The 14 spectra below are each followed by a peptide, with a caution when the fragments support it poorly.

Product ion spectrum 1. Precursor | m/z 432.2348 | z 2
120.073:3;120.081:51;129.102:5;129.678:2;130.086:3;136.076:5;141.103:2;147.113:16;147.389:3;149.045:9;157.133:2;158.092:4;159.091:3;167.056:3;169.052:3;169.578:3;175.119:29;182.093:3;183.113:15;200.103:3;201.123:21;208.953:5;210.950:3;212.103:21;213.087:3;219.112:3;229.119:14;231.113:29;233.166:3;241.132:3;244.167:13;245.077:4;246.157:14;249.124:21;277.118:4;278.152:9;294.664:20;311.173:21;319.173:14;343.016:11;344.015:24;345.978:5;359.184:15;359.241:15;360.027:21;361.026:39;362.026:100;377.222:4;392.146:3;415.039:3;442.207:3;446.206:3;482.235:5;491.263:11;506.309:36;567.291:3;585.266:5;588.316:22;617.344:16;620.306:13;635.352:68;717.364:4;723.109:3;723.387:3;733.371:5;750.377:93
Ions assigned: y_1 +R (175.119), y_2 +A (246.157), y_3 +L (359.241), y_4 +F (506.309), y_5 +E (635.352), y_6 +D (750.377), b_2 +LD (229.119), y_1-NH3 (158.092), y_5-H2O (617.344), a_2 (201.123), int. DEF (392.146), immonium F (120.081)
ID: LDEFLAR (very likely, 95%)
Formula: C39H62N10O12; Mass error: +0.2 ppm; Backbone bonds with an ion: 6 of 6

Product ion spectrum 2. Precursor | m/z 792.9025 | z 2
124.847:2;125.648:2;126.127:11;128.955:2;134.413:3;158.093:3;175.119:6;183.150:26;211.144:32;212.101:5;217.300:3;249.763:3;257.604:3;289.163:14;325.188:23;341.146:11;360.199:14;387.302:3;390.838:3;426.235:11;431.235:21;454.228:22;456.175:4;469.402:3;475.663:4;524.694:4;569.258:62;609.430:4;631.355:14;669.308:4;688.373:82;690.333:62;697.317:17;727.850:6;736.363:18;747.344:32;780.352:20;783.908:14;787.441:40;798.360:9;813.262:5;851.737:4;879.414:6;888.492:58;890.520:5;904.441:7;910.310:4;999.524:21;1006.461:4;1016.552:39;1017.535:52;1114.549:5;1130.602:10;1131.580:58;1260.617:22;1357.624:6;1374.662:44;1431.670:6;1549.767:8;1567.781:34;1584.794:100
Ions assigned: nothing assigned
ID: unassigned

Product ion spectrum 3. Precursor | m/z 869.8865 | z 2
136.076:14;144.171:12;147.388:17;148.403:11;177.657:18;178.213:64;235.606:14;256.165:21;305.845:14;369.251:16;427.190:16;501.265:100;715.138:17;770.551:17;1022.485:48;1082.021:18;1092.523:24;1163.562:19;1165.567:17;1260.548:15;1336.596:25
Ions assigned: nothing assigned
ID: unknown

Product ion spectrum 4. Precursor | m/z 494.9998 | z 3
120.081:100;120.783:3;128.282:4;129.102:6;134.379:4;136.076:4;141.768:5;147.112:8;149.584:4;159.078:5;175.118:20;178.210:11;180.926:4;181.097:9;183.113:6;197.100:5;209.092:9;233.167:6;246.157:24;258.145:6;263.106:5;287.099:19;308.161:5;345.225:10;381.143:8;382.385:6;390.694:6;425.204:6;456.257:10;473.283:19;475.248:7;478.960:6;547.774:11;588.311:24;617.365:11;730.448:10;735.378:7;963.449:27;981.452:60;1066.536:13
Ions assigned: nothing assigned
ID: no reliable match

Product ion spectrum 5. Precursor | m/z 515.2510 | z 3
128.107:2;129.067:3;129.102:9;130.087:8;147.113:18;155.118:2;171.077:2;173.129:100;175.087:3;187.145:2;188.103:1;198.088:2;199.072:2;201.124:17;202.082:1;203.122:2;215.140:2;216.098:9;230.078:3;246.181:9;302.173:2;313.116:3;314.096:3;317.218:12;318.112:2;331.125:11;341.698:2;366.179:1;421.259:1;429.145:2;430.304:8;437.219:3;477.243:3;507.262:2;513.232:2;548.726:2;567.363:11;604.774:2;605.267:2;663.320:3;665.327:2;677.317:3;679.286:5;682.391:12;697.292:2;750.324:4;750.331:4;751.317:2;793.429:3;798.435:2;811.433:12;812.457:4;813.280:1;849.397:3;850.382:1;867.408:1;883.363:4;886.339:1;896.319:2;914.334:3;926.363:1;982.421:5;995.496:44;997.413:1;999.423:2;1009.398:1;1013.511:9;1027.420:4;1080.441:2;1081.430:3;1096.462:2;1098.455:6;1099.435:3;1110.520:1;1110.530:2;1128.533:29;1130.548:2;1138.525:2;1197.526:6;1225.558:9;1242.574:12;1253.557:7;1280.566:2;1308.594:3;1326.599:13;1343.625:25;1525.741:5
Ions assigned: nothing assigned
ID: no peptide assigned

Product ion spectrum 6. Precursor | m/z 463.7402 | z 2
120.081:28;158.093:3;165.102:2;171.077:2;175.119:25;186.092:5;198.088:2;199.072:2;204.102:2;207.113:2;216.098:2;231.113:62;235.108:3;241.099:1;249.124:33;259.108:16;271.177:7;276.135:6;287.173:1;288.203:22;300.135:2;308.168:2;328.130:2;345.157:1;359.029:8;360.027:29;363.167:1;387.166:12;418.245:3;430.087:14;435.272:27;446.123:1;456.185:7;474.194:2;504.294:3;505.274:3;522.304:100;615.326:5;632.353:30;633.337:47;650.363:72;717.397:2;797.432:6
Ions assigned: y_1 +R (175.119), y_2 +L (288.203), y_3 +F (435.272), y_4 +S (522.304), y_5 +Q (650.363), y_6 +F (797.432), y_1-NH3 (158.093), y_2-NH3 (271.177), y_3-NH3 (418.245), y_4-H2O (504.294), y_4-NH3 (505.274), y_5-H2O (632.353), y_5-NH3 (633.337), b_2-H2O (259.108), b_3-H2O (387.166), b_4-H2O (474.194), a_2 (249.124), int. QS-H2O (198.088), int. SF-CO (207.113), int. QS (216.098), int. SF (235.108), int. FQ (276.135), int. FQS-H2O (345.157), int. FQS (363.167), immonium F (120.081)
ID: EFQSFLR (near certain, 99%)
Formula: C43H63N11O12; Mass error: +0.1 ppm; Backbone bonds with an ion: 6 of 6

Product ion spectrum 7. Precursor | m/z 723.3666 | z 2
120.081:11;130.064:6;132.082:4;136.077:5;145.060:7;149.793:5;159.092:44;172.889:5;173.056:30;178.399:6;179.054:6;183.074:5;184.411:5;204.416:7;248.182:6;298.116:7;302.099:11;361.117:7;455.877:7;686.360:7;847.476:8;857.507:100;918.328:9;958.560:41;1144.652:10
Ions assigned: nothing assigned
ID: none found

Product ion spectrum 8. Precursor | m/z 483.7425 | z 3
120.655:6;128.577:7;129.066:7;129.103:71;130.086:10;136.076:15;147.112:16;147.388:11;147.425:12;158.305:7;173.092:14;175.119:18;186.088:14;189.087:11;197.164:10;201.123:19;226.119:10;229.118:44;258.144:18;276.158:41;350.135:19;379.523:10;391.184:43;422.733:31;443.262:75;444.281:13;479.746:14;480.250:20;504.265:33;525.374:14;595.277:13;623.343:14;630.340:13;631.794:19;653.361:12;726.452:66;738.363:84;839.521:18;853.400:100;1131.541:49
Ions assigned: nothing assigned
ID: unidentified

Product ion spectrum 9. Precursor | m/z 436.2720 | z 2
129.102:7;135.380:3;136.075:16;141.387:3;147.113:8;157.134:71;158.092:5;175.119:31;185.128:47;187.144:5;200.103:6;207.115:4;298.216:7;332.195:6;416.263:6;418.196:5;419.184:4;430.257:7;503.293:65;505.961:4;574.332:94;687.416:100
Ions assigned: y_1 +R (175.119), y_4 +AAV (416.263), y_5 +S (503.293), y_6 +A (574.332), y_7 +L (687.416), b_2 +AL (185.128), b_3 +L (298.216), y_1-NH3 (158.092), a_2 (157.134)
ID: ALLASAAVR (toss-up, 50%); ALIASAAVR (long shot, 35%)

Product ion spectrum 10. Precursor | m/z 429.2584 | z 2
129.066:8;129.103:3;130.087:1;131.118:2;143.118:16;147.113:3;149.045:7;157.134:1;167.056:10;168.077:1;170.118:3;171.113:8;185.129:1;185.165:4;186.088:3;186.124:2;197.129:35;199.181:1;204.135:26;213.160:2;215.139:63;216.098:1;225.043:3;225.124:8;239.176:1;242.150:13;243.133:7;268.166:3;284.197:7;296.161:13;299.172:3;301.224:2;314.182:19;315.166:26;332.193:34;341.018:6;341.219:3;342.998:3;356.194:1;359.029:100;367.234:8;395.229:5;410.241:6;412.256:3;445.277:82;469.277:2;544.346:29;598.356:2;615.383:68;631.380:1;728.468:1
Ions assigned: y_1 +K (147.113), y_2 +G (204.135), y_3 +Q (332.193), y_4 +I (445.277), y_5 +V (544.346), y_6 +A (615.383), y_7 +I (728.468), b_2 +EI (243.133), y_1-H2O (129.103), y_1-NH3 (130.087), y_2-H2O (186.124), y_3-H2O (314.182), y_3-NH3 (315.166), y_6-NH3 (598.356), b_2-H2O (225.124), b_3-H2O (296.161), b_4-H2O (395.229), a_2 (215.139), int. AV-CO (143.118), int. IA-CO (157.134), int. AV (171.113), int. IA (185.129), int. VI-CO (185.165), int. QG (186.088), int. VI (213.160), int. IQ (242.150), int. IAV (284.197), int. IQG (299.172), int. VIQ (341.219), int. AVIQ (412.256)
ID: EIAVIQGK (near certain, 99%)
Formula: C38H68N10O12; Mass error: +0.5 ppm; Backbone bonds with an ion: 7 of 7

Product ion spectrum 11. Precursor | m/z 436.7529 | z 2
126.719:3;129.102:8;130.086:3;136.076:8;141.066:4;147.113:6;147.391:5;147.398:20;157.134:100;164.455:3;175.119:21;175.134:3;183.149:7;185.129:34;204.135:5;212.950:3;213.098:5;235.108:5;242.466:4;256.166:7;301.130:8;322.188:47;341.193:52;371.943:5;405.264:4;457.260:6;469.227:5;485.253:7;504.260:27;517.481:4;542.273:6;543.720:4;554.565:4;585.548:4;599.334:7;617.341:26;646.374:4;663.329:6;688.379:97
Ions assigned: y_1 +K (147.113), y_2 +G (204.135), y_3 +H (341.193), y_4 +Y (504.260), y_5 +L (617.341), y_6 +A (688.379), b_2 +AL (185.129), b_3 +A (256.166), y_1-H2O (129.102), y_1-NH3 (130.086), a_2 (157.134), int. YH (301.130), int. ALYH (485.253), immonium Y (136.076)
ID: ALALYHGK (very likely, 95%)
Formula: C41H65N11O10; Mass error: -0.4 ppm; Backbone bonds with an ion: 6 of 7

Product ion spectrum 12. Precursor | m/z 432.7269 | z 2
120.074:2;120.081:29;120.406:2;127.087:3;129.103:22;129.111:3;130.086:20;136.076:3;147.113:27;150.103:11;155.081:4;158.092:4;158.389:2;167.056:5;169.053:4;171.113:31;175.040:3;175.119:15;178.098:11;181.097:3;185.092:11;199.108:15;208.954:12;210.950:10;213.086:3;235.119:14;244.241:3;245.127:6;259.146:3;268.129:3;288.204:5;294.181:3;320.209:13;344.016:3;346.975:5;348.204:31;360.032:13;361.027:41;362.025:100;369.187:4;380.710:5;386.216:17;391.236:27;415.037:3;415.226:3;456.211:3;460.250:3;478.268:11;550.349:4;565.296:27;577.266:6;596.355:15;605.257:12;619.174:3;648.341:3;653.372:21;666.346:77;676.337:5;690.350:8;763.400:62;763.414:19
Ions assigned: y_1 +K (147.113), y_2 +F (294.181), y_3 +P (391.236), y_4 +S (478.268), y_5 +S (565.296), y_6 +T (666.346), y_7 +P (763.400), b_2 +TP (199.108), y_1-H2O (129.103), y_1-NH3 (130.086), y_4-H2O (460.250), y_6-H2O (648.341), b_2-H2O (181.097), b_5-H2O (456.211), a_2 (171.113), int. SP (185.092), int. PF (245.127), immonium F (120.081)
ID: TPTSSPFK (near certain, 99%)
Formula: C39H61N9O13; Mass error: +0.4 ppm; Backbone bonds with an ion: 7 of 7

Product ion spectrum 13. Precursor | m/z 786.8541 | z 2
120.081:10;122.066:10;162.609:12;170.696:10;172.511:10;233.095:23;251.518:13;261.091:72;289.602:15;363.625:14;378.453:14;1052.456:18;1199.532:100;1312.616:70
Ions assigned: y_10 (1199.532), y_11 +L (1312.616), b_2 +[+42.0106]-M[+15.9949]A (261.091), a_2 (233.095), immonium F (120.081)
ID: [+42.0106]-M[+15.9949]ALSYFNESEAPR (toss-up, 55%)

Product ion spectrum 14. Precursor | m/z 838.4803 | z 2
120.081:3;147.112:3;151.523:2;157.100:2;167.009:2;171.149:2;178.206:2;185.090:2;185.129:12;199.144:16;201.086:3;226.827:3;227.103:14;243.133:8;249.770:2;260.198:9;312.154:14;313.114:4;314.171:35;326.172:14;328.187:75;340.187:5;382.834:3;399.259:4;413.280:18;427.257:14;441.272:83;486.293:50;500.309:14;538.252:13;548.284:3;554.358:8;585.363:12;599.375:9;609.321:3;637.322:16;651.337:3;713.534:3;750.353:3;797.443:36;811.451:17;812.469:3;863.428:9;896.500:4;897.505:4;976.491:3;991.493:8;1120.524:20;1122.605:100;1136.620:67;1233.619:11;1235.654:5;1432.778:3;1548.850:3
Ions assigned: nothing assigned
ID: unknown

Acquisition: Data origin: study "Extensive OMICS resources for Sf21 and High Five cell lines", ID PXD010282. Organisms in this study: Spodoptera frugiperda and Trichoplusia ni. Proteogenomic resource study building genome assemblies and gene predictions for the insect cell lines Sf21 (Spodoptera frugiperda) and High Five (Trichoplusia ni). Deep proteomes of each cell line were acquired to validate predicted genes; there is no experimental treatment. Digested with trypsin. Where isotope peaks gave a fragment's charge, it was converted to its singly charged m/z.